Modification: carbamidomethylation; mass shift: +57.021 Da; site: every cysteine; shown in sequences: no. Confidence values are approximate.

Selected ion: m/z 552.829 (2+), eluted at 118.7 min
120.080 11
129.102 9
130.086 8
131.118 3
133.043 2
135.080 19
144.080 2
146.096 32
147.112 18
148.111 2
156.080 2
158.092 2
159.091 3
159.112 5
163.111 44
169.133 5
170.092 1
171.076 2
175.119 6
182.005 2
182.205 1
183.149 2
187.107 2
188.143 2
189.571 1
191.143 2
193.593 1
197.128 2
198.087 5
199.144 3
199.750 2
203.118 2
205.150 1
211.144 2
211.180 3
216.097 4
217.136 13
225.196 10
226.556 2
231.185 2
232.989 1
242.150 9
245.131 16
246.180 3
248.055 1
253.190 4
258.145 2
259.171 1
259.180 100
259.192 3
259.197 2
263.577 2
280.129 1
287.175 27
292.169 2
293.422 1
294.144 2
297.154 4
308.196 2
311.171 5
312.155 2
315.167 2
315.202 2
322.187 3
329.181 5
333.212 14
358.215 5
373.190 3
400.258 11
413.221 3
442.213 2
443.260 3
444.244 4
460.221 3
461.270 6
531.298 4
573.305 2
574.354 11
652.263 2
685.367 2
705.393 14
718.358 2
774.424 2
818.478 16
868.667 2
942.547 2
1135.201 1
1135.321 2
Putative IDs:
1. [Delta:H(2)C(2)]-FLLMLQSVK (confidence 0.85)
Modified residues: an acetaldehyde adduct on the N-terminus; Calculated mass: 1103.6413 Da; Intensity explained: 67%; Bond coverage: 7 of 8; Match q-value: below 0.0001
What each peak is: 259.180 a2 | 146.096 a1 | 287.175 b2 | 147.112 y1 | 818.478 y7 | 245.131 internal LM | 333.212 y3 | 705.393 y6 | 217.136 internal LM-CO | 574.354 y5 | 400.258 b3 | 120.080 F immonium | 129.102 y1-H2O | 242.150 internal LQ | 130.086 y1-NH3 | 461.270 y4 | 329.181 internal LQS | 159.112 internal SV-CO | 311.171 internal LQS-H2O | 358.215 internal LLM | 198.087 internal QS-H2O | 297.154 internal QSV-H2O | 216.097 internal QS | 531.298 b4 | 444.244 y4-NH3 | 246.180 y2 | 373.190 internal MLQ | 460.221 internal MLQS | 443.260 y4-H2O | 315.167 internal QSV | 315.202 y3-H2O | 187.107 internal SV

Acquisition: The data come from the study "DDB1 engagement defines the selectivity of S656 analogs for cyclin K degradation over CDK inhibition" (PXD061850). Sample species: Homo sapiens. Experimental condition: strain: OCI-AML5; material: cells. Protease for the digest: trypsin. Acquired on Q Exactive HF with HCD.